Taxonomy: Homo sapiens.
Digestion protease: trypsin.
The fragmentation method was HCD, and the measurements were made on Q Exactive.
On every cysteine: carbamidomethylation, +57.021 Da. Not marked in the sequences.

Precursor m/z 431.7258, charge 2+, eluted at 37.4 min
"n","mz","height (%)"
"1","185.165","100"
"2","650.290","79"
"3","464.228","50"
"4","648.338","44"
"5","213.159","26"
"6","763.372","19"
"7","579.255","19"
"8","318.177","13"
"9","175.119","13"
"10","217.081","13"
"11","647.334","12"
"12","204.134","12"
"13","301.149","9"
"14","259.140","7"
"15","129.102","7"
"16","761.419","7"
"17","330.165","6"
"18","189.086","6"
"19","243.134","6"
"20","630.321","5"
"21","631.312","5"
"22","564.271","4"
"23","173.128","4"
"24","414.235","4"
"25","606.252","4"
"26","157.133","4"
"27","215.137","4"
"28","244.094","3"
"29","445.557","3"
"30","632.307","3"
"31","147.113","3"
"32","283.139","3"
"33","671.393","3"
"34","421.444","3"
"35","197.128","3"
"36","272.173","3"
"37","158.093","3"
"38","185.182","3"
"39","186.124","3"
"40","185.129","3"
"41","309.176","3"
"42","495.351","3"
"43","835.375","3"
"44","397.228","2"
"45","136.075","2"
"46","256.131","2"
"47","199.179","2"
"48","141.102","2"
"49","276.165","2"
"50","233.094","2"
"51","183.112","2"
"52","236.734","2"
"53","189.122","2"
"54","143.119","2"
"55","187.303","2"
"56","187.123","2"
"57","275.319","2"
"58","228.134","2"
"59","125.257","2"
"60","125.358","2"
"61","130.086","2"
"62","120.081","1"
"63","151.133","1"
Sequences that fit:
1) VLADGMTR [0.99]
Modified residues: none; Precursor mass error: -0.9 ppm; Explained intensity: 58%; Bond coverage: 6 of 7; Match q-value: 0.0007; Protein's organism: Homo sapiens
Peak identities: LA-CO internal at 157.133, y1-NH3 at 158.093, y1 at 175.119, LA internal at 185.129, a2 at 185.165, b2 at 213.159, MT internal at 233.094, ADG internal at 244.094, y2-NH3 at 259.140, y2 at 276.165, y4 at 464.228, y5 at 579.255, y6 at 650.290, y7 at 763.372